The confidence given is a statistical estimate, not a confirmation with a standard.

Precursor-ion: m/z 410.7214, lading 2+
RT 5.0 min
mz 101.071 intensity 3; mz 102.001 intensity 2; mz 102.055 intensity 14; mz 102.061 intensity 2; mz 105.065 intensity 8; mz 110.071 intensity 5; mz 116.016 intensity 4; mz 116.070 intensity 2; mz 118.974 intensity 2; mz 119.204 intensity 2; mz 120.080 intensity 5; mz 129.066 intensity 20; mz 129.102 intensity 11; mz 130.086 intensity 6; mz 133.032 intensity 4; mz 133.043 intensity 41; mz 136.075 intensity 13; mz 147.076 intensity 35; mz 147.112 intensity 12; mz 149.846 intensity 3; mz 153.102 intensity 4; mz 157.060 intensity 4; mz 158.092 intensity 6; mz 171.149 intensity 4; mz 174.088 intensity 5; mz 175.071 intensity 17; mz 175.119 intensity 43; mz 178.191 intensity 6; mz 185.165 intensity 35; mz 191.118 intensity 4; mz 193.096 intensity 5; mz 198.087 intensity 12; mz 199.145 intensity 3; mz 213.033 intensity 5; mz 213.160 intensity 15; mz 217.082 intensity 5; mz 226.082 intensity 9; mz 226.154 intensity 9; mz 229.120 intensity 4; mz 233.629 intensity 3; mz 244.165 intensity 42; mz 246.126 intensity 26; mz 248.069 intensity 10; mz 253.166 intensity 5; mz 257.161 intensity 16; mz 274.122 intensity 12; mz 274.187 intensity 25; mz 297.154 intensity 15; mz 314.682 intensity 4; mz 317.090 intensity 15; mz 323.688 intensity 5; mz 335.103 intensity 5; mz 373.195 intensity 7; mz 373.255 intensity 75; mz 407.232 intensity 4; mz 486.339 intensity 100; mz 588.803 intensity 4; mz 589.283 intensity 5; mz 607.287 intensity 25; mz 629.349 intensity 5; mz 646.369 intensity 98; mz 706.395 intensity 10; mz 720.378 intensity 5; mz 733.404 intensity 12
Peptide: SSC[Carbamidomethyl]LVVR
Conf.: high
Alternative assignments: n/a
Molecular formula: C33H61N11O11S
Matched intensity: 66%
Cleavages seen: 6 of 6
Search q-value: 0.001
Stretches of unproven order: none
Fragment assignments: 175.119 is y_1, 274.187 is y_2, 373.255 is y_3, 486.339 is y_4, 646.369 is y_5, 323.688 is y_5^2, 733.404 is y_6, 175.071 is b_2, 335.103 is b_3, 158.092 is y_1-NH3, 257.161 is y_2-NH3, 629.349 is y_5-NH3, 157.060 is b_2-H2O, 317.090 is b_3-H2O, 147.076 is a_2, 171.149 is internal VV-CO, 185.165 is internal LV-CO, 199.145 is internal VV, 213.160 is internal LV, 246.126 is internal C[Carbamidomethyl]L-CO, 248.069 is internal SC[Carbamidomethyl], 274.122 is internal C[Carbamidomethyl]L, 133.043 is imm C(cam)

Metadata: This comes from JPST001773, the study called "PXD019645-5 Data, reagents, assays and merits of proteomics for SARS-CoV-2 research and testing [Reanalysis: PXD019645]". Digestion of the proteins employed trypsin. Measurements were performed with Orbitrap Fusion Lumos as the instrument.